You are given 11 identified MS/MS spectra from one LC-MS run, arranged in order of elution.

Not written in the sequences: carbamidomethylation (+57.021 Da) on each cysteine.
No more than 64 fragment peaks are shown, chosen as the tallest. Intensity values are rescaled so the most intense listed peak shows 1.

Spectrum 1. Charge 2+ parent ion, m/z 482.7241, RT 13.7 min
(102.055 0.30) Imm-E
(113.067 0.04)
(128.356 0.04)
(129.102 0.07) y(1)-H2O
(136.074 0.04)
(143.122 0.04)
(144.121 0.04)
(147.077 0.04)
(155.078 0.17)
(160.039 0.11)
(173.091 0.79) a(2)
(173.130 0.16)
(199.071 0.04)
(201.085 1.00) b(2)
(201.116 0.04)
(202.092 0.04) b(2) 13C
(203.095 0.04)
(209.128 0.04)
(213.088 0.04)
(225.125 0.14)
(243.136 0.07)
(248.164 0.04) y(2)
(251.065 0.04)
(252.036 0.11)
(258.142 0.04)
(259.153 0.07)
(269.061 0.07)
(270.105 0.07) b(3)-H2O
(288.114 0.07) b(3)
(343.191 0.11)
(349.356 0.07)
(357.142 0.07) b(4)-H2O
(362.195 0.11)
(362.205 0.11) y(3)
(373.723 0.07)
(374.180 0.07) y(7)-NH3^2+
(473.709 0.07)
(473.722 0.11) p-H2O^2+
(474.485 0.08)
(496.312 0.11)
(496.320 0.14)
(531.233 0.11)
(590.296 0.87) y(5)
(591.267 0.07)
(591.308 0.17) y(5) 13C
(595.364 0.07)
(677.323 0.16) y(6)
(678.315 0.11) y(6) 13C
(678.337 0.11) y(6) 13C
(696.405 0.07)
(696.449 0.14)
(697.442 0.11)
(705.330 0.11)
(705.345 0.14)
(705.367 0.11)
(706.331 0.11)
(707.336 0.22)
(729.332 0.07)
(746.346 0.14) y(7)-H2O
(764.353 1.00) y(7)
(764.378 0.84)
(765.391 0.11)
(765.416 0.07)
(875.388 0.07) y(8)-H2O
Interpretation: AESSPMNTK (confidence 0.99)
Molecular formula: C38H65N11O16S | Mass error: +0.5 ppm | Cleavages seen: 5 of 8 | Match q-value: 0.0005 | Residues the ladder does not order: A1-E2, P5-M6, T8-K9

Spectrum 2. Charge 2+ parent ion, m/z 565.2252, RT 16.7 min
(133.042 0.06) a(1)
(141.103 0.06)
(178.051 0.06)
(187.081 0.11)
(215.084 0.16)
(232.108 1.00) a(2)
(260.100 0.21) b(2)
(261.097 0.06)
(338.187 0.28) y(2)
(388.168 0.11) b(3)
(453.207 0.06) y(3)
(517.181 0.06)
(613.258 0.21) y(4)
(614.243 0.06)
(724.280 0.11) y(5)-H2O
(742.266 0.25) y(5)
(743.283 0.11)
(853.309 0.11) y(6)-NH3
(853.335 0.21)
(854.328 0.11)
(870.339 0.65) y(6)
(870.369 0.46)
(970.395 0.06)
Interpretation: CVQECDYR (confidence 0.99)
Molecular formula: C44H68N14O17S2 | Mass error: +2.7 ppm | Cleavages seen: 5 of 7 | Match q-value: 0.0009 | Residues the ladder does not order: C1-V2, Y7-R8

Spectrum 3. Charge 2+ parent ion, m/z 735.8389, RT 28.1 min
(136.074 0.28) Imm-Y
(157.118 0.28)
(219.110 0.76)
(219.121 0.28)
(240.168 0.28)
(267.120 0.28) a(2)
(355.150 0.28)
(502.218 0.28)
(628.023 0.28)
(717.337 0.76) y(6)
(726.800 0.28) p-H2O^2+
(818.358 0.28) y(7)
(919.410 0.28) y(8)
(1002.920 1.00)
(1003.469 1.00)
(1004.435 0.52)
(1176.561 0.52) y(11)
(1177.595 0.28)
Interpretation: YMGSLTTPPCSEK (confidence 0.90)
Molecular formula: C62H99N15O22S2 | Mass error: +6.9 ppm | Cleavages seen: 4 of 12 | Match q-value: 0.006 | Residues the ladder does not order: Y1-M2, G3-L5, P8-K13

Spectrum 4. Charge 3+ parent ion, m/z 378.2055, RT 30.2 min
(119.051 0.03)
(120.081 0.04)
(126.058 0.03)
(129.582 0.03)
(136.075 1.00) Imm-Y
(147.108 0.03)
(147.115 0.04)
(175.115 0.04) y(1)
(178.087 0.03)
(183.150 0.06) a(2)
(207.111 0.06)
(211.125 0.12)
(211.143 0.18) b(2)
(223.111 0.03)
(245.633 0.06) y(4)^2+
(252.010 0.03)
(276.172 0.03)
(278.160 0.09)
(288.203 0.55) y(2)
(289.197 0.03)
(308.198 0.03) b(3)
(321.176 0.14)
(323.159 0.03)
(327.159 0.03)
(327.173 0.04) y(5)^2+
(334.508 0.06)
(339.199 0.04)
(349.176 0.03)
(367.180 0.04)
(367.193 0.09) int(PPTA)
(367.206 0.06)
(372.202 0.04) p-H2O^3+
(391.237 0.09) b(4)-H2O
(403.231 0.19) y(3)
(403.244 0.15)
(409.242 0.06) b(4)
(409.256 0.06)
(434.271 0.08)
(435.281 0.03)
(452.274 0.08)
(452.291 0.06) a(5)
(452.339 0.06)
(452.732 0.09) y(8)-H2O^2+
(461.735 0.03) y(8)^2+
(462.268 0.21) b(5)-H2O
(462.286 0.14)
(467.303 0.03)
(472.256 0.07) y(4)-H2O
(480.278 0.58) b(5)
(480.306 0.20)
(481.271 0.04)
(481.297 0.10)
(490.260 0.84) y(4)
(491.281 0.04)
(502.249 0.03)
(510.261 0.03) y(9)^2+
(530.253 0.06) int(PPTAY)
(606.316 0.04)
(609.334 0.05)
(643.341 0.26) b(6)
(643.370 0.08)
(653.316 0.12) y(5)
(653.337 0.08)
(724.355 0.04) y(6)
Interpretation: LPPTAYSDLR (confidence 0.99)
Molecular formula: C51H81N13O16 | Mass error: +2.0 ppm | Cleavages seen: 9 of 9 | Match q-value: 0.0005 | Residues the ladder does not order: none

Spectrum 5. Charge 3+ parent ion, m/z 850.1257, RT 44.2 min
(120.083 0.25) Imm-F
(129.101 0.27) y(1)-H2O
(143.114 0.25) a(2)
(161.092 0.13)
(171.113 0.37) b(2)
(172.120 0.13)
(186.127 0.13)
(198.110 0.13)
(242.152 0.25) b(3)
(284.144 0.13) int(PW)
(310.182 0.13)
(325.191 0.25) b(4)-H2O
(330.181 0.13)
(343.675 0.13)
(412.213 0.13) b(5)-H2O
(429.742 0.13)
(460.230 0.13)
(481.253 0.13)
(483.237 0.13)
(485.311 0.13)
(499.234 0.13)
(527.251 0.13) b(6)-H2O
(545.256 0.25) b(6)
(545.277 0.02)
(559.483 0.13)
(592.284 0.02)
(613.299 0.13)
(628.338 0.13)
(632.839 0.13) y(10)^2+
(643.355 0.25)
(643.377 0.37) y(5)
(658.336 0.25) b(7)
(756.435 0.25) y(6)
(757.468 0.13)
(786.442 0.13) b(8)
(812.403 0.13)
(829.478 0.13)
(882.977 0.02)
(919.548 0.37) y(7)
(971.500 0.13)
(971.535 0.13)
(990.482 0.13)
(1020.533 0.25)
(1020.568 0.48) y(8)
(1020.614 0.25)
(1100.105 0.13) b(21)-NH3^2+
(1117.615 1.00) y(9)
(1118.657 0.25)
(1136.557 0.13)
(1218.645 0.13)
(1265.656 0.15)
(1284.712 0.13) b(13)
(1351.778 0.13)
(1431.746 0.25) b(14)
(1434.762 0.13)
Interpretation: IGATSDLKPVQSSFPTYLGRPWK (confidence 0.99)
Molecular formula: C118H182N30O33 | Mass error: +2.6 ppm | Cleavages seen: 11 of 22 | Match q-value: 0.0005 | Residues the ladder does not order: I1-G2, T4-D6, P9-S13, G19-K23

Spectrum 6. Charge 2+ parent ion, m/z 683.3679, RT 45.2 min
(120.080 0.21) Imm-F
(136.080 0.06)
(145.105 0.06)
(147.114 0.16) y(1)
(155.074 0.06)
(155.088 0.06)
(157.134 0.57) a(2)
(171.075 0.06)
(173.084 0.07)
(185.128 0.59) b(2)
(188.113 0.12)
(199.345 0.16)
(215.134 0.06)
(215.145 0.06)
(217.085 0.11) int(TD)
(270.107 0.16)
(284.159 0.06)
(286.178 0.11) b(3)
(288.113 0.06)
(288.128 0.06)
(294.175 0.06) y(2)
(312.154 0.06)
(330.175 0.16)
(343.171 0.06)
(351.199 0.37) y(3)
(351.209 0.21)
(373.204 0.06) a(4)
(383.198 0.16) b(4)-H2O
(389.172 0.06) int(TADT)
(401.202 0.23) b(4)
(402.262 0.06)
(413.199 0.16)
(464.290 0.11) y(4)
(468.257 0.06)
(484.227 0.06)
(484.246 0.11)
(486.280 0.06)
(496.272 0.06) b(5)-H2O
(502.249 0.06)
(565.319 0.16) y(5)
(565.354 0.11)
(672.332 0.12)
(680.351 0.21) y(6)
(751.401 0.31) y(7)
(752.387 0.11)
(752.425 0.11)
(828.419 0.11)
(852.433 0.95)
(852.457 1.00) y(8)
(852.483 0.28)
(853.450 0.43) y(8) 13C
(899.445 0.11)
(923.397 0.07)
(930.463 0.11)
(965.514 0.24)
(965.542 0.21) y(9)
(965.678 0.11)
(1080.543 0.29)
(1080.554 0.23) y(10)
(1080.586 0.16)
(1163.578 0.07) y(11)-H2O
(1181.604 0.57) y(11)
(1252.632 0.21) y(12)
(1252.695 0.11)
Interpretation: LATDITADTLGFK (confidence 0.99)
Molecular formula: C61H100N14O21 | Mass error: +1.8 ppm | Cleavages seen: 12 of 12 | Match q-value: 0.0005 | Residues the ladder does not order: none

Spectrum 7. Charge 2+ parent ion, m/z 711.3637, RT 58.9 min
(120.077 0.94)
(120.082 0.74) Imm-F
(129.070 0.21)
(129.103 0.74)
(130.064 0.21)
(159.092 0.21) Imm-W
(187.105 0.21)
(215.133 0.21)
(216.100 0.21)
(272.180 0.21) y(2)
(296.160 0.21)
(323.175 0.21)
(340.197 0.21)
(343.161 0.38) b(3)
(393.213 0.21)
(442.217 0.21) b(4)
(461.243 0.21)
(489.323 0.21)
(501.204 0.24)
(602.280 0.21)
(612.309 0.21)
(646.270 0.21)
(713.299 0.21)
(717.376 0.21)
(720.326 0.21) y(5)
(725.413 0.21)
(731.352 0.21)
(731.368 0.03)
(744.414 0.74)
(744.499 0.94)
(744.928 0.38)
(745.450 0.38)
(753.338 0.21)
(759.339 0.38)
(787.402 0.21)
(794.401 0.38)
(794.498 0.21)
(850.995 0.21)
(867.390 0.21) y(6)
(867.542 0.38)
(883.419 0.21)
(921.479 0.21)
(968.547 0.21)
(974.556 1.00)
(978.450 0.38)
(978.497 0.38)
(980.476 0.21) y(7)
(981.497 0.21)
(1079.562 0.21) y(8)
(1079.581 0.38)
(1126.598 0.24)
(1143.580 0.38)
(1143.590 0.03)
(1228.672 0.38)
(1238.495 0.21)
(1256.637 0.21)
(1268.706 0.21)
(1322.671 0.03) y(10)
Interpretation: VNEVIFWFDRP (confidence 0.90)
Molecular formula: C69H96N16O17 | Mass error: -0.8 ppm | Cleavages seen: 6 of 10 | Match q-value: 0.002 | Residues the ladder does not order: N2-E3, W7-D9, R10-P11

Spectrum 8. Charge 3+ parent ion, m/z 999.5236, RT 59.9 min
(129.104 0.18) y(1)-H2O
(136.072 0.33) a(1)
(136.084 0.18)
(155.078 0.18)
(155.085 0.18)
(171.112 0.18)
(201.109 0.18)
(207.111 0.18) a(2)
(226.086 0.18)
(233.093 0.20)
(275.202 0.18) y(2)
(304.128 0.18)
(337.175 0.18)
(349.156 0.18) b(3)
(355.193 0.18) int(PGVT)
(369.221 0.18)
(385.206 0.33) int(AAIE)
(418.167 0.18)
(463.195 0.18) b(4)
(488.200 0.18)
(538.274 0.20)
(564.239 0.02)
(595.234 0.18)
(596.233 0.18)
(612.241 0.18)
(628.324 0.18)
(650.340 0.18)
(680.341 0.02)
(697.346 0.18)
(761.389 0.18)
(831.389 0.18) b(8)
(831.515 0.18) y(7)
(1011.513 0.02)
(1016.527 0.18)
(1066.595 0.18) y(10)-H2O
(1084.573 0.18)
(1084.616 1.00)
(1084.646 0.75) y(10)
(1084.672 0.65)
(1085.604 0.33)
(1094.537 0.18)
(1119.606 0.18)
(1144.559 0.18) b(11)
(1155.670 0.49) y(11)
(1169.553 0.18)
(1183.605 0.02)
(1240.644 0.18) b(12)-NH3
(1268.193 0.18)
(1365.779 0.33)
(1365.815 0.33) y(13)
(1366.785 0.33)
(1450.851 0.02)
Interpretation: YANNPSLAAIELMNEPLAPGVTLNDLKK (confidence 0.90)
Molecular formula: C133H218N34O42S | Mass error: -6.6 ppm | Cleavages seen: 9 of 27 | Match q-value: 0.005 | Residues the ladder does not order: Y1-N3, P5-A8, A9-E11, L12-E15, P16-L17, P19-V21, T22-L26

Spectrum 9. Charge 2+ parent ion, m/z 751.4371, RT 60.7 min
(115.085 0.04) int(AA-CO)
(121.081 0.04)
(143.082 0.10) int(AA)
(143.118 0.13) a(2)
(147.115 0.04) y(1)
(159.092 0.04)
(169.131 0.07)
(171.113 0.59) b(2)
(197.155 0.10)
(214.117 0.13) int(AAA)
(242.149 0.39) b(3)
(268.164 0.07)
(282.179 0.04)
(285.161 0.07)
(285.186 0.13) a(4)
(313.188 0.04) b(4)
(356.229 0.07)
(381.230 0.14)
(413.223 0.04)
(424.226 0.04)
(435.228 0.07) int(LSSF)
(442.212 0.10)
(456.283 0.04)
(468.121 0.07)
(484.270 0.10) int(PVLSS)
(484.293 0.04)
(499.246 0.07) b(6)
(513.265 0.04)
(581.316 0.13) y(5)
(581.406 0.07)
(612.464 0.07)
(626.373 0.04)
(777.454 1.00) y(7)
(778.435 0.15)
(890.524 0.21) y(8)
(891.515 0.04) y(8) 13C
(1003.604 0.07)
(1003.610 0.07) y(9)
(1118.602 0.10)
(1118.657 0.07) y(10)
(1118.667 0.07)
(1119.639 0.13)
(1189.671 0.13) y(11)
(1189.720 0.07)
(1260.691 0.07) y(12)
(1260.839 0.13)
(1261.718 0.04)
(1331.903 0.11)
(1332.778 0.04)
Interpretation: VAAAADLIPVLSSFK (confidence 0.99)
Molecular formula: C70H116N16O20 | Mass error: +3.0 ppm | Cleavages seen: 9 of 14 | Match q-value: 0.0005 | Residues the ladder does not order: V1-A2, P9-V10, L11-F14

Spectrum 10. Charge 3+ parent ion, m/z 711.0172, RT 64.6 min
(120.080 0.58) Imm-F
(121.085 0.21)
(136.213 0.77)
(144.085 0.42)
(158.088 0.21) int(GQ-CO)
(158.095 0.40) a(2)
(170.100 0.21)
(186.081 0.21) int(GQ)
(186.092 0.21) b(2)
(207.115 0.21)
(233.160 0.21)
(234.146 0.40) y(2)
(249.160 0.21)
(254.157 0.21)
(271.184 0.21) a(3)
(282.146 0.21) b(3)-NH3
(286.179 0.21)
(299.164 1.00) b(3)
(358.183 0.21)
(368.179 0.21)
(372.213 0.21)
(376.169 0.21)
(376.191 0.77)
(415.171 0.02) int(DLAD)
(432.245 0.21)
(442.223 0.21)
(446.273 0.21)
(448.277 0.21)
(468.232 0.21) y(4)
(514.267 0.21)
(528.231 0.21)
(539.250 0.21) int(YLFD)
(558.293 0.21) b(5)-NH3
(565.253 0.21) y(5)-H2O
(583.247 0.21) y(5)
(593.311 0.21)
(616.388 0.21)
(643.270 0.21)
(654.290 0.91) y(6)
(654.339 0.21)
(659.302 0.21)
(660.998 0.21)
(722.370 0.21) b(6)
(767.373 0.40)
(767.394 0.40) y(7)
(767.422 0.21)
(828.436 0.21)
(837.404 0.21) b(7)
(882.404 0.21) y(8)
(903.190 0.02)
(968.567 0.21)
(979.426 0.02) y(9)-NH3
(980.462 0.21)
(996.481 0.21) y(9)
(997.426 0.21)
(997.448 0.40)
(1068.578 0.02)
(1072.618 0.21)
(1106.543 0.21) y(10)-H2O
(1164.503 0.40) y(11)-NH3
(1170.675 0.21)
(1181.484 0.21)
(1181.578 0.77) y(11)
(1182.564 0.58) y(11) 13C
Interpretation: NALYLFDIGQNDLADSFSK (confidence 0.99)
Molecular formula: C96H143N23O32 | Mass error: +1.3 ppm | Cleavages seen: 12 of 18 | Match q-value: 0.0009 | Residues the ladder does not order: N1-A2, Y4-F6, G9-Q10, S16-F17, S18-K19

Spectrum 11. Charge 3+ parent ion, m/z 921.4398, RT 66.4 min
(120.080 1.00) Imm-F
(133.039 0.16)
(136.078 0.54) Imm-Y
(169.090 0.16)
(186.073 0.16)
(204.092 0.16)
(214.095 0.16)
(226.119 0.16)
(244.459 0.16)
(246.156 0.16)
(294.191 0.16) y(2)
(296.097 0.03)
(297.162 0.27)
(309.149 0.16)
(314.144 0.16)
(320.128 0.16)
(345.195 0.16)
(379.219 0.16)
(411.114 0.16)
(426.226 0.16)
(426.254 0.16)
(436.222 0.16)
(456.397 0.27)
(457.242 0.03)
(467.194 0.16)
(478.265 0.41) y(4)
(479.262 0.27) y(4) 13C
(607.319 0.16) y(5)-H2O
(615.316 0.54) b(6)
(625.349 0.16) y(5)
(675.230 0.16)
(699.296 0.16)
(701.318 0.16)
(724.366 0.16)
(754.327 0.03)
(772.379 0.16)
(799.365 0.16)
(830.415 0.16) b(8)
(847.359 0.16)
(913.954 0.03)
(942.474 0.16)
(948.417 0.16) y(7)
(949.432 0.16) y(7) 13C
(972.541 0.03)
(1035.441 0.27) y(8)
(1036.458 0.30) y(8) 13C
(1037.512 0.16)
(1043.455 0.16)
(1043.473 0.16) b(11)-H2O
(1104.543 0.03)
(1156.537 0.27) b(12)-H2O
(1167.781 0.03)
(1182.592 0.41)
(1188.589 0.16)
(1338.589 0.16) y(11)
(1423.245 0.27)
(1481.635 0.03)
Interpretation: GPM(ox)SLLSQSGSLYSGVFSYCFPSFK (confidence 0.90)
Molecular formula: C126H184N28O38S2 | Mass error: +7.5 ppm | Cleavages seen: 8 of 24 | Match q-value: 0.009 | Residues the ladder does not order: G1-L6, S7-Q8, S9-S14, G15-F17, Y19-C20, P22-S23, F24-K25

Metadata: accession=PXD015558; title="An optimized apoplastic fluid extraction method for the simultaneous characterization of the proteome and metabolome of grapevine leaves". Sample origin: Vitis vinifera. The study optimises a vacuum-infiltration-centrifugation method to extract apoplastic fluid from grapevine leaves for simultaneous proteome and metabolome profiling. Two cultivars, Trincadeira and Regent, were sampled from clonal plants. Proteins were fractionated by 1D gel and digested in-gel. Proteolysis: trypsin. The experiment used TripleTOF 6600 as its mass spectrometer.